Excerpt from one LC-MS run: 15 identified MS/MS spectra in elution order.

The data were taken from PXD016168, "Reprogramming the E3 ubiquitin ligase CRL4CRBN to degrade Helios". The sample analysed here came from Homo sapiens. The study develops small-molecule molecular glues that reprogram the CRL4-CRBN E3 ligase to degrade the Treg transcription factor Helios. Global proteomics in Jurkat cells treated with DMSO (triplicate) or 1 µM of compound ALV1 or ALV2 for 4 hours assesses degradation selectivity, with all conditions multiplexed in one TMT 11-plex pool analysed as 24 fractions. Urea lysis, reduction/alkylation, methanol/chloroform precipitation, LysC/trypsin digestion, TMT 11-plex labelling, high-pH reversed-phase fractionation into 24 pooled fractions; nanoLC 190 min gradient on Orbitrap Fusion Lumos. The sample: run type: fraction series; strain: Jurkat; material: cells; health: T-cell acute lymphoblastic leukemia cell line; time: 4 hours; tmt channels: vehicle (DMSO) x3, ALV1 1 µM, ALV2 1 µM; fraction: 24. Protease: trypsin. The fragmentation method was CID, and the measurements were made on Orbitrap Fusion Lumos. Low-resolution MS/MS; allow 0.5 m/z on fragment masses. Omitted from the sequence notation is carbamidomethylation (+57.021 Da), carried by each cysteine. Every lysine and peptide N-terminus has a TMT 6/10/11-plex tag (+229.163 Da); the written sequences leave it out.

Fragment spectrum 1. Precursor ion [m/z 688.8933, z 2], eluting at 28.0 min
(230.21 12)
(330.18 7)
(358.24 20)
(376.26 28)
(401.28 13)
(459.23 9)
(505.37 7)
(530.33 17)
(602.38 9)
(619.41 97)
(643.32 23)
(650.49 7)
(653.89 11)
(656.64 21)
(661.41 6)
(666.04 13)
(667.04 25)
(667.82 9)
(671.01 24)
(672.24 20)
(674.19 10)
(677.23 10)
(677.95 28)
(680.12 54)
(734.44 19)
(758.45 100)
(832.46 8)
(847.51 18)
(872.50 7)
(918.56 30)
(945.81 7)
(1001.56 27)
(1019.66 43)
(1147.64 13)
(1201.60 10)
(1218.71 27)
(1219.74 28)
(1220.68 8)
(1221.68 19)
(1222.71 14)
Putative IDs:
#1 QTALDNEK (99%)
Elemental formula: C53[13C]8H103N13[15N]2O20
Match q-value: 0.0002
Protein match: Protein bicaudal D homolog 2 (BICD2, Q8TD16)
Protein's organism: Homo sapiens
Interpreted peaks: a1 330.18; b1 358.24; y1 376.26; b2 459.23; y2 505.37; b3 530.33; y3-NH3 602.38; y3 619.41; b4 643.32; p-H2O²⁺ 680.12; y4 734.44; b5 758.45; y5 847.51; b6 872.50; y6 918.56; b7 1001.56; y7 1019.66

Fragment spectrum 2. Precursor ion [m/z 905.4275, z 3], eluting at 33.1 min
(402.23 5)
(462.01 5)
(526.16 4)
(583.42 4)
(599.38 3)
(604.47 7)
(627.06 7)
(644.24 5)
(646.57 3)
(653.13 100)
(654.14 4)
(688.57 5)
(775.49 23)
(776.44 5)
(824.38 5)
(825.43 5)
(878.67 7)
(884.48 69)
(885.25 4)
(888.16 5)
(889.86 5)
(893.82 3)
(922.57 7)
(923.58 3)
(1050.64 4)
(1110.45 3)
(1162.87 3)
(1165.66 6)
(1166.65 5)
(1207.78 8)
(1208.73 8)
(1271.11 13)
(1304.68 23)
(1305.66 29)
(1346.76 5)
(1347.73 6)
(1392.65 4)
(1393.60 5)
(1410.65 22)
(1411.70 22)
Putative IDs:
#1 ATPM[Oxidation]EFQDSSAPPAQSPQHATDR (99%)
Elemental formula: C111[13C]4H177N32[15N]O41S
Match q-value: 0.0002
Protein match: Microtubule organization protein AKNA (AKNA, Q7Z591)
Protein's organism: Homo sapiens
Interpreted peaks: b2 402.23; y5 599.38; y11²⁺ 604.47; b4 646.57; y12²⁺ 653.13; y13²⁺ 688.57; b5 or y15²⁺ 775.49; b6 922.57; b6 M+1 923.58; b7 1050.64; y10 1110.45; b20²⁺ 1162.87; b8 1165.66; b8 M+1 1166.65; y12 1304.68; b11-H2O 1392.65; b11 1410.65; b11 M+1 1411.70

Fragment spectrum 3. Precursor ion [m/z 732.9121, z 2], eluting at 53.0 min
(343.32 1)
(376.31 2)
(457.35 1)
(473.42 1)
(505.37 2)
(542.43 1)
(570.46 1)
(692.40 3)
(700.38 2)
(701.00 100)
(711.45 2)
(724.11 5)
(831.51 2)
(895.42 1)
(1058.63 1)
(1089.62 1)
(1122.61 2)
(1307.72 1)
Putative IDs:
#1 INIM[Oxidation]NEEK (90%)
Elemental formula: C57[13C]8H111N13[15N]2O20S
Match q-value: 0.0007
Protein match: Ribosomal biogenesis factor (RBIS, Q8N0T1)
Protein's organism: Homo sapiens
Interpreted peaks: b1 343.32; y1 376.31; b2 457.35; y2 505.37; a3 542.43; b3 570.46; p-H2O²⁺ 724.11; b5 831.51; b7 1089.62; y7 1122.61

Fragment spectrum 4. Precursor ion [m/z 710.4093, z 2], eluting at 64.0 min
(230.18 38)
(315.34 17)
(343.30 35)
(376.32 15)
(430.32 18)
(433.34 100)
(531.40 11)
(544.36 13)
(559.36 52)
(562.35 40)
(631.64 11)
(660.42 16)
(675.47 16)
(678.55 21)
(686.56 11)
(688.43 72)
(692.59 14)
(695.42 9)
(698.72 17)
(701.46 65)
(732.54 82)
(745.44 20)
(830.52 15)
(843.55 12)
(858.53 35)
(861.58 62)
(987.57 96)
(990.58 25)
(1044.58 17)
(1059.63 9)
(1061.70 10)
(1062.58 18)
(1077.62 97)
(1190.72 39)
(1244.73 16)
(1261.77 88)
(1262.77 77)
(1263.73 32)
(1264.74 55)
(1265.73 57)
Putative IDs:
#1 LSEEGLEGK (99%)
Elemental formula: C56[13C]8H108N12[15N]2O21
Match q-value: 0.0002
Protein match: Protein PRR14L (PRR14L, Q5THK1)
Protein's organism: Homo sapiens
Interpreted peaks: a1 315.34; b1 343.30; y1 376.32; b2 430.32; y2 433.34; a3 531.40; y3-H2O 544.36; b3 559.36; y3 562.35; a4 660.42; y4 675.47; b4 688.43; p-H2O²⁺ 701.46; y5 732.54; b5 745.44; a6 830.52; y6-H2O 843.55; b6 858.53; y6 861.58; b7 987.57; y7 990.58; b8 1044.58; y8-H2O 1059.63; y8 1077.62

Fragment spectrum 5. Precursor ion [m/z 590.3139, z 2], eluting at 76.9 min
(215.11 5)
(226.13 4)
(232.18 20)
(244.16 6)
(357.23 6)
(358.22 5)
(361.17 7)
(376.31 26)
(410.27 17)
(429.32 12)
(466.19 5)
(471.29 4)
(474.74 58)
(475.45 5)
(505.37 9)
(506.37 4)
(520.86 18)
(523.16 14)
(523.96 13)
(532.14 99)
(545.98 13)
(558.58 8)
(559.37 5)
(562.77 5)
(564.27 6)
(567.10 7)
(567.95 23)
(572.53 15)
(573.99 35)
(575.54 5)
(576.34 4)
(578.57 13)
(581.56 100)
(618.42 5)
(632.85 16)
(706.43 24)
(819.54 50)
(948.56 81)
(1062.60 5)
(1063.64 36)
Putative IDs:
#1 QAYNLENV (99%)
Elemental formula: C49[13C]4H83N12[15N]O17
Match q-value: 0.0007
Protein match: Protein polybromo-1 (PBRM1, Q86U86)
Protein's organism: Homo sapiens
Interpreted peaks: y2-NH3 215.11; y2 232.18; y3 361.17; b2 429.32; a3 564.27; p-H2O²⁺ 581.56; b4 706.43; b5 819.54; b6 948.56; b7 1062.60

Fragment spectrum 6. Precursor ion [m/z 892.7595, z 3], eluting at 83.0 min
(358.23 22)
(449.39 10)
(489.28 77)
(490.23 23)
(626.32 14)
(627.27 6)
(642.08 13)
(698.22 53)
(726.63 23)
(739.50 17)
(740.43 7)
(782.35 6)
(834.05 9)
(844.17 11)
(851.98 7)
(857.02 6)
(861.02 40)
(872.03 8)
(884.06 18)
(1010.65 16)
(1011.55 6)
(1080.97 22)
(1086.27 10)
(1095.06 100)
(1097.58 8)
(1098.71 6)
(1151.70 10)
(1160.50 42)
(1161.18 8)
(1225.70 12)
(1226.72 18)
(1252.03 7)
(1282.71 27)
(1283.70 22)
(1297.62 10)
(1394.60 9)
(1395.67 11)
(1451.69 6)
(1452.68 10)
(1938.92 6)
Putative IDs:
#1 QPPSSNGLSQGPPCWDLHPGCR (99%)
Elemental formula: C111[13C]4H175N34[15N]O35S2
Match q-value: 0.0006
Protein match: Partitioning defective 6 homolog alpha (PARD6A, Q9NPB6)
Protein's organism: Homo sapiens
Interpreted peaks: b1 358.23; b7²⁺ 449.39; y4 489.28; y4 M+1 490.23; y5 626.32; y5 M+1 627.27; b11²⁺ 642.08; y11²⁺ 698.22; y12²⁺ 726.63; y6 739.50; y6 M+1 740.43; y14²⁺ 834.05; b8 or y18-H2O²⁺ 1010.65; b9 1097.58; b9 M+1 1098.71; y21²⁺ 1160.50; b10 1225.70; b21²⁺ 1252.03; b11 1282.71; b11 M+1 1283.70; y10 1297.62; y11 1394.60; y12 1451.69

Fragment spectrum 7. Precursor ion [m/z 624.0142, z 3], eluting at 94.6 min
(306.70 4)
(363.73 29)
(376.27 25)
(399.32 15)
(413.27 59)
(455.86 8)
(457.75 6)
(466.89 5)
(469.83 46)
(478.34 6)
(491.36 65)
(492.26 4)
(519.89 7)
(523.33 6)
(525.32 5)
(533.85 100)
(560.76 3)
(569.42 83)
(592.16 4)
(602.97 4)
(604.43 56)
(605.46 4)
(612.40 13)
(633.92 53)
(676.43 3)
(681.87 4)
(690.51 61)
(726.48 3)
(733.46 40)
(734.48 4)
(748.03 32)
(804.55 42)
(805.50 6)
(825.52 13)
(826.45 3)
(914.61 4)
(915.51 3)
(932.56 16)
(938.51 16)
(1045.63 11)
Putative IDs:
#1 NMHNVLQAELDK (99%)
Elemental formula: C75[13C]8H138N20[15N]2O24S
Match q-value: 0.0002
Protein match: Centromere protein F (CENPF, P49454)
Protein's organism: Homo sapiens
Interpreted peaks: b3²⁺ 306.70; b4²⁺ 363.73; y1 376.27; b5²⁺ 413.27; y6-H2O²⁺ 457.75; y6²⁺ 466.89; b6²⁺ 469.83; y2 491.36; y2 M+1 492.26; y7²⁺ 523.33; b7²⁺ 533.85; b8²⁺ 569.42; y3 604.43; y3 M+1 605.46; b3 612.40; b9²⁺ 633.92; b10²⁺ 690.51; b4 726.48; y4 733.46; y4 M+1 734.48; b11²⁺ 748.03; y5 804.55; y5 M+1 805.50; b5 825.52; b5 M+1 826.45; y6-H2O 914.61; y6 932.56; b6 938.51; y7 1045.63

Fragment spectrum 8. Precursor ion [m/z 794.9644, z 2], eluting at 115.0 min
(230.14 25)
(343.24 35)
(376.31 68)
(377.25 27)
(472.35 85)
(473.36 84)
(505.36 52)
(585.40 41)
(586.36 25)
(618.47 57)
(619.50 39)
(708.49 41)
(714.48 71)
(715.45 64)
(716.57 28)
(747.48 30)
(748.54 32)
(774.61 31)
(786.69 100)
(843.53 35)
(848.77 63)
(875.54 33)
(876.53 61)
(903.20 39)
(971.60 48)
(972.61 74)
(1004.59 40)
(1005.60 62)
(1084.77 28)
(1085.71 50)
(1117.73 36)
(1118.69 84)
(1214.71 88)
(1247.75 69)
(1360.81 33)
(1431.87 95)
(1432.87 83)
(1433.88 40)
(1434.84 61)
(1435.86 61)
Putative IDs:
#1 LELEQEIEK (99%)
Elemental formula: C65[13C]8H123N13[15N]2O23
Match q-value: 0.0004
Protein match: Ninein (NIN, Q8N4C6)
Protein's organism: Homo sapiens
Interpreted peaks: b1 343.24; y1 376.31; b2 472.35; y2 505.36; b3 585.40; y3 618.47; b4 714.48; y4 747.48; y5 875.54; b6 971.60; y6 1004.59; b7 1084.77; y7 1117.73

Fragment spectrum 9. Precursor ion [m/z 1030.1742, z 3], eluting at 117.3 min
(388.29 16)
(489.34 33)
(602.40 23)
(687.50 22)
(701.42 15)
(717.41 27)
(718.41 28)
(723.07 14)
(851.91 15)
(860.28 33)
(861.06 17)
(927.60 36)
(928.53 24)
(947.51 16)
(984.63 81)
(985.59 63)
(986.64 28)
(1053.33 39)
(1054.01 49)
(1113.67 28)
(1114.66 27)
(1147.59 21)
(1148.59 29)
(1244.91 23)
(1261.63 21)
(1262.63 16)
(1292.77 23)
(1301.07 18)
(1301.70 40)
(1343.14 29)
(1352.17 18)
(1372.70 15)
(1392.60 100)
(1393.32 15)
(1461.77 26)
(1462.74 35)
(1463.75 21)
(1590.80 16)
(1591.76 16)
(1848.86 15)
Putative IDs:
#1 SIQM[Oxidation]NQAENSLQEEQEGPLDLTVNR (90%)
Elemental formula: C124[13C]4H211N36[15N]O49S
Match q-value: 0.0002
Protein match: Ligand-dependent nuclear receptor corepressor-like protein (LCORL, Q8N3X6)
Protein's organism: Homo sapiens
Interpreted peaks: y3 388.29; y4 489.34; y5 602.40; b4-H2O 687.50; y6 717.41; b13²⁺ 860.28; y8 927.60; y8 M+1 928.53; b6 947.51; y9 984.63; y9 M+1 985.59; b16²⁺ 1053.33; y10 1113.67; b8 1147.59; b9 1261.63; b9 M+1 1262.63; b21²⁺ 1301.07; b11 1461.77

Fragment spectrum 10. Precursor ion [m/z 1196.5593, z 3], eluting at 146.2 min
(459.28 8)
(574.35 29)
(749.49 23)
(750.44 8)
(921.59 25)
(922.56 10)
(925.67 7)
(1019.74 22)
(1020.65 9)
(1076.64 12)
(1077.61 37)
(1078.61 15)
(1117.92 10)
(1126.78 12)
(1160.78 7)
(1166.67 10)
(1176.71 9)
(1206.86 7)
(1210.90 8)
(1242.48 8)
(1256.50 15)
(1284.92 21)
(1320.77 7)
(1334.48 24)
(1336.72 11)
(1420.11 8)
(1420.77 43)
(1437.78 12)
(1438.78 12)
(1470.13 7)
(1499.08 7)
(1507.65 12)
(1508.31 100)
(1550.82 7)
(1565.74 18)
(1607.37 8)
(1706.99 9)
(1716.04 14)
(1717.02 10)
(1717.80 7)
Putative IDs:
#1 NDDSRPWLTCSCQGMLTCVGVGDVCNK (90%)
Elemental formula: C141[13C]8H241N41[15N]2O49S5
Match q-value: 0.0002
Protein match: KICSTOR complex protein ITFG2 (ITFG2, Q969R8)
Protein's organism: Homo sapiens
Interpreted peaks: b2 459.28; b3 574.35; y4 749.49; y4 M+1 750.44; y6 921.59; y6 M+1 922.56; b15²⁺ 1019.74; y7 1020.65; y8 1077.61; y8 M+1 1078.61; b17-H2O²⁺ or b17-NH3²⁺ 1117.92; b17²⁺ 1126.78; y9 1176.71; b18²⁺ 1206.86; b19²⁺ 1256.50; b20²⁺ 1284.92; b21²⁺ 1334.48; y10 1336.72; b23²⁺ 1420.11; y11 1437.78; y11 M+1 1438.78; b24²⁺ 1470.13; y24²⁺ 1507.65; y12 1550.82

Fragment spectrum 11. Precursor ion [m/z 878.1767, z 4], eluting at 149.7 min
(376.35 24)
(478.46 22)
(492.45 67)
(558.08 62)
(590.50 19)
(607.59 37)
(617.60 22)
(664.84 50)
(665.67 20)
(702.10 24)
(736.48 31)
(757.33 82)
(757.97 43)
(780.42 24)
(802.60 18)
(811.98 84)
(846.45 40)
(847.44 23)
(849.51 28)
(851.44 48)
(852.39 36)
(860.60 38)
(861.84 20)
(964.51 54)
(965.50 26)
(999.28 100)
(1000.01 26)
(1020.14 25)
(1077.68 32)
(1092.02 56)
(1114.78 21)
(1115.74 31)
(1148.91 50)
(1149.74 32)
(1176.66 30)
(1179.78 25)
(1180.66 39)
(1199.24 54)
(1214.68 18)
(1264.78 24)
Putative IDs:
#1 EVLCDHMVDGQPLAEDSGLHIIAACNPYR (90%)
Elemental formula: C147[13C]4H238N41[15N]O48S3
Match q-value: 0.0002
Protein match: E3 ubiquitin-protein ligase RNF213 (RNF213, Q63HN8)
Protein's organism: Homo sapiens
Interpreted peaks: b6²⁺ 492.45; b7²⁺ 558.08; b8²⁺ 607.59; b9²⁺ or y11²⁺ 664.84; y13²⁺ 736.48; b11²⁺ 757.33; y6 780.42; b20³⁺ 811.98; b5 846.45; b5 M+1 847.44; y15-H2O²⁺ or b21³⁺ 849.51; y7 851.44; y8 964.51; y18²⁺ 999.28; b16²⁺ 1020.14; y9 1077.68; b18²⁺ or y20²⁺ 1092.02; b7 1114.78; b19²⁺ or y21²⁺ 1148.91; y10 1214.68

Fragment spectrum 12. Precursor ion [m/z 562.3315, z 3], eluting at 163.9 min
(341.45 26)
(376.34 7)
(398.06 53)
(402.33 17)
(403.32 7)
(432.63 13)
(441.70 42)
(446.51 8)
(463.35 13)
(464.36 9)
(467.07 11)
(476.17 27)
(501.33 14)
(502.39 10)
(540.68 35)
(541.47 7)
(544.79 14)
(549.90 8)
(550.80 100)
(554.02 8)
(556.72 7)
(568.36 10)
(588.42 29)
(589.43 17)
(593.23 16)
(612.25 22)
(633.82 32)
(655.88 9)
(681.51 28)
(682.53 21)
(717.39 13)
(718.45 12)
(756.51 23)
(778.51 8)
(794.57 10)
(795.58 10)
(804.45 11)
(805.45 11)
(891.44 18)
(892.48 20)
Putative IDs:
#1 LPQLLSSESVNLR (99%)
Elemental formula: C71[13C]4H130N19[15N]O23
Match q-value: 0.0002
Protein match: Interferon-related developmental regulator 2 (IFRD2, Q12894)
Protein's organism: Homo sapiens
Interpreted peaks: b5²⁺ 398.06; y3 402.33; b6²⁺ 441.70; y8²⁺ 446.51; y4 501.33; b8-H2O²⁺ 540.68; p-H2O³⁺ 556.72; b3 568.36; y5 588.42; b4 681.51; y6 717.39; b5 794.57; y7 804.45; y8 891.44

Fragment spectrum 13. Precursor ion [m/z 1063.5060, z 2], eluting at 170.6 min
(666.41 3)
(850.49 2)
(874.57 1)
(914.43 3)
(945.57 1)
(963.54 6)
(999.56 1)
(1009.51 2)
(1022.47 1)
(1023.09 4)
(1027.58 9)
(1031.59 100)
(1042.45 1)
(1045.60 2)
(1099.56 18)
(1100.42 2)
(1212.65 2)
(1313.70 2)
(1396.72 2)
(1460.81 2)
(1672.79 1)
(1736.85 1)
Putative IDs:
#1 CFEM[Oxidation]TIPQFQNFYR (90%)
Elemental formula: C94[13C]4H141N22[15N]O26S2
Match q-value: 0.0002
Protein match: COMM domain-containing protein 6 (COMMD6, Q7Z4G1)
Protein's organism: Homo sapiens
Interpreted peaks: b3 666.41; b5 914.43; a6 999.56; b6-H2O 1009.51; b6 1027.58; y8 1099.56; y8 M+1 1100.42; y9 1212.65; y10 1313.70; y13 1736.85

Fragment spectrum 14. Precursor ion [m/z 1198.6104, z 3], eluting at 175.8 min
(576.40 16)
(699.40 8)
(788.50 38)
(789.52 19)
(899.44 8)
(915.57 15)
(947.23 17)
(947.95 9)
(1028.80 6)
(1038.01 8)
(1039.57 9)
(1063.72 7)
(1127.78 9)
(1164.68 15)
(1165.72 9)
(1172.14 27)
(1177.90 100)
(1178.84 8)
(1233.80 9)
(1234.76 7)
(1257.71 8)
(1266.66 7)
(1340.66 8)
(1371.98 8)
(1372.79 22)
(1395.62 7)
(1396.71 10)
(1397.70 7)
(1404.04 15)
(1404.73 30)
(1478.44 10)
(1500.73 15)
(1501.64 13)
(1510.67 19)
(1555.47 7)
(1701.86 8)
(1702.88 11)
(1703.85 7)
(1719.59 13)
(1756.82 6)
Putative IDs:
#1 AGEM[Oxidation]ELKPFNGEDYTCITFQPDLSK (90%)
Elemental formula: C151[13C]12H252N33[15N]3O50S2
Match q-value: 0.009
Protein match: DNA topoisomerase 2-alpha (TOP2A, P11388)
Protein's organism: Homo sapiens
Interpreted peaks: y3 576.40; y5 788.50; y5 M+1 789.52; y6-NH3 899.44; b13²⁺ 947.23; b14²⁺ 1028.80; y7 1063.72; y8 1164.68; y8 M+1 1165.72; y18-H2O²⁺ 1172.14; b7 1233.80; b7 M+1 1234.76; b20²⁺ 1404.04; b22-H2O²⁺ 1500.73; y12 1701.86

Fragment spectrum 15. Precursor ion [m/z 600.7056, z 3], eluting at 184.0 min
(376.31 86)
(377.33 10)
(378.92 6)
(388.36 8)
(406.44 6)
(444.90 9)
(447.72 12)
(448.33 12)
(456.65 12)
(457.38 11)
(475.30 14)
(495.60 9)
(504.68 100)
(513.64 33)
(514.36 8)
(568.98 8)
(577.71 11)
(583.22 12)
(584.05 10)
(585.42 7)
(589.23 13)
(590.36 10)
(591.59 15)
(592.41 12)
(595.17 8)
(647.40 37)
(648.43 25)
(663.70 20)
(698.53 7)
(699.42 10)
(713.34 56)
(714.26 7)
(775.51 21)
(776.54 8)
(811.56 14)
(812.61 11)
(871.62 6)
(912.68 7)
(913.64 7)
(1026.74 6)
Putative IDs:
#1 GANLLLTLQGDVK (99%)
Elemental formula: C75[13C]8H144N18[15N]2O23
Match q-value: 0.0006
Protein match: Mitogen-activated protein kinase kinase kinase kinase 2 (MAP4K2, Q12851)
Protein's organism: Homo sapiens
Interpreted peaks: y1 376.31; y1 M+1 377.33; y5²⁺ 388.36; b6²⁺ 406.44; y6²⁺ 444.90; y2 475.30; y7²⁺ 495.60; b8-H2O²⁺ 504.68; b8²⁺ 513.64; b9²⁺ 577.71; b4 585.42; y3 590.36; y4 647.40; b11²⁺ 663.70; b5 698.53; b12²⁺ 713.34; y5 775.51; y5 M+1 776.54; b6 811.56; y6-NH3 871.62; b7 912.68